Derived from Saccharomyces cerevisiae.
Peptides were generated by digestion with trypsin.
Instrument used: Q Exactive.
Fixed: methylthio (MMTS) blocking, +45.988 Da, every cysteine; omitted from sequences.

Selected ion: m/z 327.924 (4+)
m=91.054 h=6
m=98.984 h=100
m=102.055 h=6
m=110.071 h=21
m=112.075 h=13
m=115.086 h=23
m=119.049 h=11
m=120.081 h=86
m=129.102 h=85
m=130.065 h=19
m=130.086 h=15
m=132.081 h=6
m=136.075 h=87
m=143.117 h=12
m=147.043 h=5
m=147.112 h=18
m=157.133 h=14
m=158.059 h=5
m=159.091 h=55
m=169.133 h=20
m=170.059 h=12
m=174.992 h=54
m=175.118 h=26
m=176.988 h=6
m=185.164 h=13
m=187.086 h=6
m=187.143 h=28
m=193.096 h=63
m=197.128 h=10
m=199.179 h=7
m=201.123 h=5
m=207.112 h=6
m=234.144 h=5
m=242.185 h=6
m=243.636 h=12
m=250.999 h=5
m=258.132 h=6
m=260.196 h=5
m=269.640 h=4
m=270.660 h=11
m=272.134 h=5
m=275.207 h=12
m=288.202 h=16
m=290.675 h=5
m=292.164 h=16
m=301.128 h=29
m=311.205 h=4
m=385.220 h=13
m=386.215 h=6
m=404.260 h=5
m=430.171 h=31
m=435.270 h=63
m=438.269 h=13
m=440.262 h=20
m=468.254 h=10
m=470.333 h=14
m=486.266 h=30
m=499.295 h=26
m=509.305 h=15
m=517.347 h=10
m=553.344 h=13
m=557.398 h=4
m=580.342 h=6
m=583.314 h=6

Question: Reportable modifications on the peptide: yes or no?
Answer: Modifications to report: none.

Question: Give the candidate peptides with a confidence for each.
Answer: YHEIWAAYKK
P(correct): 99%

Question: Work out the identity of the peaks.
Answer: 102.055 (immonium E); 110.071 (immonium H); 129.102 (y1-H2O+); 130.086 (y1-NH3+); 136.075 (immonium Y); 147.112 (y1+); 159.091 (immonium W); 272.134 (b4++); 275.207 (y2+); 290.675 (y5++); 301.128 (b2+); 430.171 (b3+); 438.269 (y3+); 440.262 (y7++); 509.305 (y4+); 580.342 (y5+)

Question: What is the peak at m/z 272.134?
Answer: Ion b4++ is the peak at m/z 272.134: the first 4 residues (YHEI), charge 2+.

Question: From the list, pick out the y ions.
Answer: y1, y2, y3, y4, y5 and y7.